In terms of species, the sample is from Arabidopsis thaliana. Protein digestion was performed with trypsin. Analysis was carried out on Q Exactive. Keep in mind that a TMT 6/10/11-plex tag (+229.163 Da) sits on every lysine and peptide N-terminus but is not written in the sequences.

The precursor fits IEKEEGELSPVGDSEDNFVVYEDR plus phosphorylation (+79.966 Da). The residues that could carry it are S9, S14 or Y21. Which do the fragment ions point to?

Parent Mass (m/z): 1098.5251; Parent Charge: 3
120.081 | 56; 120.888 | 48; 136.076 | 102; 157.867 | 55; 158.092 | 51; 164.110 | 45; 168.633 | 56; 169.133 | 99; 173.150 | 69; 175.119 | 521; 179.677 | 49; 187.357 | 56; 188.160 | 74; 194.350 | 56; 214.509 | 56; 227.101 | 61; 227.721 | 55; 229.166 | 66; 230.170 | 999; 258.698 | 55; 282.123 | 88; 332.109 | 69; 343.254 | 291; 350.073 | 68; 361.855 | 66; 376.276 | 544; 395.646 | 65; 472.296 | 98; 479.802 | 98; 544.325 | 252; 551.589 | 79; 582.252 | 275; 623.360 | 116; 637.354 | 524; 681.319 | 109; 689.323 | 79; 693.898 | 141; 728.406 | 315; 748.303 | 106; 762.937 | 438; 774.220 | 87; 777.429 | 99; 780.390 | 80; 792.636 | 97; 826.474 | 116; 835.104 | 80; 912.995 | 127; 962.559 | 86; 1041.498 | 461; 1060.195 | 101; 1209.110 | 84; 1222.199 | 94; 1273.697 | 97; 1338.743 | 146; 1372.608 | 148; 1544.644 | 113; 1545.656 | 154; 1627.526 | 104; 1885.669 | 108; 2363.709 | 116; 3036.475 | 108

The ions y11 at 1372.608 and y13 at 1544.644 fit S9 and not S14. ion(s): y4 at 582.252, y8 at 1041.498 and y11 at 1372.608 | fits: S9 | does not fit: Y21. S9 is the site: IEKEEGELS[Phospho]PVGDSEDNFVVYEDR.

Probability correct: 99%
Annotation: {"230.17": "tag ion", "637.35": "b7(2+)", "175.12": "y1", "1041.50": "y8", "728.41": "b9-H3PO4(2+)", "343.25": "b1", "582.25": "y4", "544.33": "b5(2+)", "1545.66": "y13+i", "1372.61": "y11", "693.90": "b8(2+)", "826.47": "b11-H3PO4(2+)", "1544.64": "y13", "681.32": "y5", "136.08": "Y immonium", "472.30": "b2", "479.80": "b4(2+)", "1273.70": "b7", "780.39": "y6", "332.11": "internal DSE", "120.08": "F immonium", "158.09": "y1-NH3"}